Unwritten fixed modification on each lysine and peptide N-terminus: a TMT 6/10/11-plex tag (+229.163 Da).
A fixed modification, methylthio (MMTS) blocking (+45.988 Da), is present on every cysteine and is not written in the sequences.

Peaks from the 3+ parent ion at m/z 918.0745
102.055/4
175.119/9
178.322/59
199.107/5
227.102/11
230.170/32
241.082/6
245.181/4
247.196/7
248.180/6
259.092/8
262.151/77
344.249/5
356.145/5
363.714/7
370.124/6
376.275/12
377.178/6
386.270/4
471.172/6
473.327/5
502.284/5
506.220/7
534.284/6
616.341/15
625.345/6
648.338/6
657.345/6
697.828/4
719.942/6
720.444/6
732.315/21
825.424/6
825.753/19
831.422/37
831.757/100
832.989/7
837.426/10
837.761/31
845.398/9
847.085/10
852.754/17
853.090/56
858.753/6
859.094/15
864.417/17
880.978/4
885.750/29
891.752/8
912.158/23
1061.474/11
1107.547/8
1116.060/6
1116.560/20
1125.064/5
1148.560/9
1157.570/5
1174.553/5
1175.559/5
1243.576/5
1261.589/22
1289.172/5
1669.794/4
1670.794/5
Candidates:
* RM(+15.99)S(+79.97)REPTLDS(+79.97)ISELPEEDSR: 75%
* RM(+15.99)S(+79.97)REPT(+79.97)LDSISELPEEDSR: 15%
* RM(+15.99)SREPT(+79.97)LDS(+79.97)ISELPEEDSR: 10%
The fragments leave the site open.
From protein: Obscurin (Obscn, A2AAJ9) | Residues: 5697-5716 | Taxon: Mus musculus
Annotation for the leading candidate:
175.119: y1
262.151: y2
377.178: y3
506.220: y4
732.315: y6
845.398: y7
1061.474: y9
1174.553: y10
386.270: b1
1243.576: y11-H3PO4
1669.794: y15-H3PO4
657.345: b9-H3PO4(2+)
102.055: immonium E
230.170: intact tag
1175.559: y10+i
1670.794: y15-H3PO4+i

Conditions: Sample from Mus musculus. The protease used was trypsin. Data were collected on Orbitrap Fusion Lumos.